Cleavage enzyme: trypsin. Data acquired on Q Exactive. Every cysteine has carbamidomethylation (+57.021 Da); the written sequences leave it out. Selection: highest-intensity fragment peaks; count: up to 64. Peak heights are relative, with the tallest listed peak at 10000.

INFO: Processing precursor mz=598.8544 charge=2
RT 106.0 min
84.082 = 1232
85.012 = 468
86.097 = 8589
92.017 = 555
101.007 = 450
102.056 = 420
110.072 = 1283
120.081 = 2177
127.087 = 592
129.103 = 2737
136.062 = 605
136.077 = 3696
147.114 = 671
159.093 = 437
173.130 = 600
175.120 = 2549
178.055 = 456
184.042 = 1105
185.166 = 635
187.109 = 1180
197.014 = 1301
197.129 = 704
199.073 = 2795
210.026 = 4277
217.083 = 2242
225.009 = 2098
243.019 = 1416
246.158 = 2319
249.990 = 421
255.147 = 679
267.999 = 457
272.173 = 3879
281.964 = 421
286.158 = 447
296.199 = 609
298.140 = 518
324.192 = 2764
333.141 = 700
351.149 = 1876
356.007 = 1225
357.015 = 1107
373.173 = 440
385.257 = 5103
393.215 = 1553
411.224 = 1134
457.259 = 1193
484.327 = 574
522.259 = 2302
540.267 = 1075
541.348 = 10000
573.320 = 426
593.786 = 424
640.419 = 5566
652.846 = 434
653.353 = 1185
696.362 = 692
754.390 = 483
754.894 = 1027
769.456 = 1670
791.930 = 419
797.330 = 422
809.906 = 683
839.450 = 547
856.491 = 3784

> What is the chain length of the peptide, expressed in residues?
The peptide is 11 residues long.

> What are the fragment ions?
- 175.12: y1 +R
- 272.17: y2 +P
- 385.26: y3 +L
- 484.33: y4 +V
- 541.35: y5 +G
- 640.42: y6 +V
- 769.46: y7 +E
- 856.49: y8 +S
- 255.15: y2-NH3
- 324.19: b3-NH3
- 411.22: b4-NH3
- 540.27: b5-NH3
- 696.36: b7-NH3
- 187.11: internal-VS
- 199.07: internal-SE-H2O
- 217.08: internal-SE
- 373.17: internal-SEVG
- 86.10: Imm-L/I
- 102.06: Imm-E

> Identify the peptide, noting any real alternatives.
QIVSEVGVLPR
Chance of being right: 99%

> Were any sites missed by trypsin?
Zero.